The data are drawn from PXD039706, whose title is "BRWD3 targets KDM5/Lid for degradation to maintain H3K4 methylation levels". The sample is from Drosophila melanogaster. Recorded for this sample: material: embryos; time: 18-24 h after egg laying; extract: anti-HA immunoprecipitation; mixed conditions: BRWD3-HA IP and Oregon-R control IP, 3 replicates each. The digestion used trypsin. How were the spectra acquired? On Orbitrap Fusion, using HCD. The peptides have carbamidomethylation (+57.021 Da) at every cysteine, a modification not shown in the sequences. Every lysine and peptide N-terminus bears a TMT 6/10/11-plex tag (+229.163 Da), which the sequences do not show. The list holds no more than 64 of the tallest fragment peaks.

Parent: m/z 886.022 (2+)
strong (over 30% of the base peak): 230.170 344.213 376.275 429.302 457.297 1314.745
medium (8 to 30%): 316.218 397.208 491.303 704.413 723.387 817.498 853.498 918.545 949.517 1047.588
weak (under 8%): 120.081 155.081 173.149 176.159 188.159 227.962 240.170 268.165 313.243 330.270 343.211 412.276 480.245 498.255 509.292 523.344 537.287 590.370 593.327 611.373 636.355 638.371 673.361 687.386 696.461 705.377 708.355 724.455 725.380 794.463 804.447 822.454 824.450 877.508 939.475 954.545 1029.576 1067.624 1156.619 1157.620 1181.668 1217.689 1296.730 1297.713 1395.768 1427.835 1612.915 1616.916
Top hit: NIPGIETINVDK, very high, 99%
Modified residues: only the fixed ones
Chemical formula: C73[13C]8H137N17[15N]2O24
Monoisotopic mass: 1770.0293 Da
Matched intensity: 81%
Bond coverage: 11 of 11
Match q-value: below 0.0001
Protein: Large ribosomal subunit protein uL4 (RpL4, P09180)
Residues: 226-237
Protein's organism: Drosophila melanogaster
Neutral mass: 1770.029 Da
Order not fixed by the main ion series: none
Fragment assignments:
- y1, 376.275
- y2, 491.303
- y3, 590.370
- y4, 704.413
- y5, 817.498
- y6, 918.545
- y7, 1047.588
- y9, 1217.689
- y10, 1314.745
- y11, 1427.835
- b1, 344.213
- b2, 457.297
- b4, 611.373
- b5, 724.455
- b6, 853.498
- b7, 954.545
- b8, 1067.624
- b9, 1181.668
- b11, 1395.768
- y4-NH3, 687.386
- y7-H2O, 1029.576
- y10-H2O, 1296.730
- y10-NH3, 1297.713
- a1, 316.218
- a2, 429.302
- a5, 696.461
- prec-NH3²⁺, 877.508
- internal PG, 155.081
- internal IPG, 268.165
- internal PGIE, 397.208
- internal PGIET, 498.255
- whole tag, 230.170